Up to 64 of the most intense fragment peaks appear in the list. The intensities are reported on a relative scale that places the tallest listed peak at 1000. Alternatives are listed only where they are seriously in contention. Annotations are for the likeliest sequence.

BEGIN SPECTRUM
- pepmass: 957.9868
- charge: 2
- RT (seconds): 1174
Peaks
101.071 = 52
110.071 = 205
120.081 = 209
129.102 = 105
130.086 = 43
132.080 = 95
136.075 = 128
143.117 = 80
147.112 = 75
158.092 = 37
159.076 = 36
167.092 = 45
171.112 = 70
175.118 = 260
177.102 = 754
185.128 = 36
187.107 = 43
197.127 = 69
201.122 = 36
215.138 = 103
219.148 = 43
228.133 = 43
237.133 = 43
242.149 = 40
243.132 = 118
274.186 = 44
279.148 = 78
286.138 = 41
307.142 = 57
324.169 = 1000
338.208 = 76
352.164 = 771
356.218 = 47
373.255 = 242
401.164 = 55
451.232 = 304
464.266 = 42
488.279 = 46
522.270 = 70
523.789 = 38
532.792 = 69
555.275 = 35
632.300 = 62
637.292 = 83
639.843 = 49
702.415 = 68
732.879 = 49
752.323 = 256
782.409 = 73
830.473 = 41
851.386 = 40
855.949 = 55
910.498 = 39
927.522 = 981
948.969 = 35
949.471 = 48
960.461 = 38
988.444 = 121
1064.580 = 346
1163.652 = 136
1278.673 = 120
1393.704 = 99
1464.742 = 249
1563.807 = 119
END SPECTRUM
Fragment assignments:
| m/z | ion |
|---|---|
| 175.12 | y1 +R |
| 274.19 | y2 +V |
| 373.26 | y3 +V |
| 488.28 | y4 +D |
| 702.42 | y6 +TL |
| 830.47 | y7 +Q |
| 927.52 | y8 +P |
| 464.27 | y8++ |
| 1064.58 | y9 +H |
| 532.79 | y9++ |
| 1163.65 | y10 +V |
| 1278.67 | y11 +D |
| 639.84 | y11++ |
| 1393.70 | y12 +D |
| 1464.74 | y13 +A |
| 732.88 | y13++ |
| 1563.81 | y14 +V |
| 782.41 | y14++ |
| 855.95 | y15++ +F |
| 352.16 | b2 +(cam)-FF |
| 451.23 | b3 +V |
| 522.27 | b4 +A |
| 637.29 | b5 +D |
| 752.32 | b6 +D |
| 851.39 | b7 +V |
| 988.44 | b8 +H |
| 158.09 | y1-NH3 |
| 910.50 | y8-NH3 |
| 523.79 | y9-H2O++ |
| 177.10 | a1 |
| 324.17 | a2 |
| 960.46 | a8 |
| 949.47 | precursor-NH3++ |
| 143.12 | int VA-CO |
| 171.11 | int VA |
| 197.13 | int TL-H2O |
| 215.14 | int TL |
| 237.13 | int VH |
| 286.14 | int VAD |
| 401.16 | int VADD |
| 555.28 | int PQTLD |
| 101.07 | imm Q |
| 110.07 | imm H |
| 120.08 | imm F |
Rank 1: (cam)-FFVADDVHPQTLDVVR
Confidence in the match: 0.90
Other possibilities: none in contention
Formula: C87H131N23O26
Theoretical neutral mass: 1913.9636 Da
Mass error: -2.4 ppm
Matched intensity: 86%
Backbone bonds with an ion: 14 of 15
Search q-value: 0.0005

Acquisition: enzyme=trypsin. Fragmentation was carried out by HCD, with Q Exactive HF as the instrument.